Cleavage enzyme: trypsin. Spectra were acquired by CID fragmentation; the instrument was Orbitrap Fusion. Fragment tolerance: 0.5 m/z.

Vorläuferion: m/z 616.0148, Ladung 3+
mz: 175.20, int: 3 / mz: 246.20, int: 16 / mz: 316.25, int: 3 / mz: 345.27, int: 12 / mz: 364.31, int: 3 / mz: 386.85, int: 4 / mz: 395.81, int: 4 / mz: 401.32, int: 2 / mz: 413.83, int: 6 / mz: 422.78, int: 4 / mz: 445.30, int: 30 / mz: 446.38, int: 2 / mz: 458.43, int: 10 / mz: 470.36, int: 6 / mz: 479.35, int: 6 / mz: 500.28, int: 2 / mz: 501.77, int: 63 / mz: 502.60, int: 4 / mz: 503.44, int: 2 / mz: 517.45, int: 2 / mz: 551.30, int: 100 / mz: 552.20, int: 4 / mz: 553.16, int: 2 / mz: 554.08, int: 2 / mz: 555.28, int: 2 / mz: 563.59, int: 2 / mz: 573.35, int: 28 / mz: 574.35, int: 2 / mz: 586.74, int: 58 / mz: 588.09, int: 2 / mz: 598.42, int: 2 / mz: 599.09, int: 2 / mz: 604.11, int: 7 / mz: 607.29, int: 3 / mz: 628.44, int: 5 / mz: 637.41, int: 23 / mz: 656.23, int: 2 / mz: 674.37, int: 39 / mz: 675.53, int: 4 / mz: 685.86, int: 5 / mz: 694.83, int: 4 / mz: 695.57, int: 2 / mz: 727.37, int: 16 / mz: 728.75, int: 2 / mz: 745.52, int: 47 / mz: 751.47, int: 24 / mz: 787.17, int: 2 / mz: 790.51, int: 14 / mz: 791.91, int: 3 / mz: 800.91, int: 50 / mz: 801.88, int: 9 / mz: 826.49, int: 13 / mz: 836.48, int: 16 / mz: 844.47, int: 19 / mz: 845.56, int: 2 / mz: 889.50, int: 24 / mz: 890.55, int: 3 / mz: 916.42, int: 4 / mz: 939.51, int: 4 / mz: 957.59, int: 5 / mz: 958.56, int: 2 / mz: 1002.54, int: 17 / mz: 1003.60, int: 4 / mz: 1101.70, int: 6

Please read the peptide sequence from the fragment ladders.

Given a precursor m/z of 616.0148 and a charge of 3+, the neutral mass equals 1845.023 Da.

The y ions, taken from the C-terminus, build up from water plus a proton (19.018):
y1 175.20: +156.18 = R
y2 246.20: +71.00 = A
y3 345.27: +99.07 = V
y4 458.43: +113.16 = L/I
y5 573.35: +114.92 = D
y6 674.37: +101.02 = T
y7 745.52: +71.15 = A
y8 844.47: +98.95 = V
y9 957.59: +113.12 = L/I
From the final y ion to the full peptide (MH+): 888.44 = a gap, not read here

b series from the N-terminal end, starting value H+ (1.007):
b 790.51: +789.50 = a gap, not read here
b 889.50: +98.99 = V
b 1002.54: +113.04 = L/I
b 1101.70: +99.16 = V

So far the sequence reads {789.50}VLVATDLVAR, with masses in place of the unread parts. Leu and Ile weigh the same, so both are written L.

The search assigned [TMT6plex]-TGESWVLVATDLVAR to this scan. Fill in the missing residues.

789.50 Da is [TMT6plex]-TGESW, whose residues add up to 789.386.
The peptide's calculated mass is 1845.020 Da.

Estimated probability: 0.99
Peak identities: {"y1": 175.20, "y2": 246.20, "y3": 345.27, "y7-H2O(2+)": 364.31, "y8-H2O(2+)": 413.83, "y8(2+)": 422.78, "b6(2+)": 445.30, "y4": 458.43, "y9-H2O(2+)": 470.36, "y9(2+)": 479.35, "b7(2+)": 501.77, "b8(2+)": 551.30, "y5-H2O": 555.28, "y5": 573.35, "y5 iso1": 574.35, "b9(2+)": 586.74, "b10-H2O(2+)": 628.44, "b10(2+)": 637.41, "y6": 674.37, "y6 iso1": 675.53, "b11-H2O(2+)": 685.86, "b11(2+)": 694.83, "y7-H2O": 727.37, "y7": 745.52, "b12(2+)": 751.47, "b5": 790.51, "b13(2+)": 800.91, "y8-H2O": 826.49, "b14(2+)": 836.48, "y8": 844.47, "y8 iso1": 845.56, "b6": 889.50, "b6 iso1": 890.55, "y9": 957.59, "y9 iso1": 958.56, "b7": 1002.54, "b7 iso1": 1003.60, "b8": 1101.70}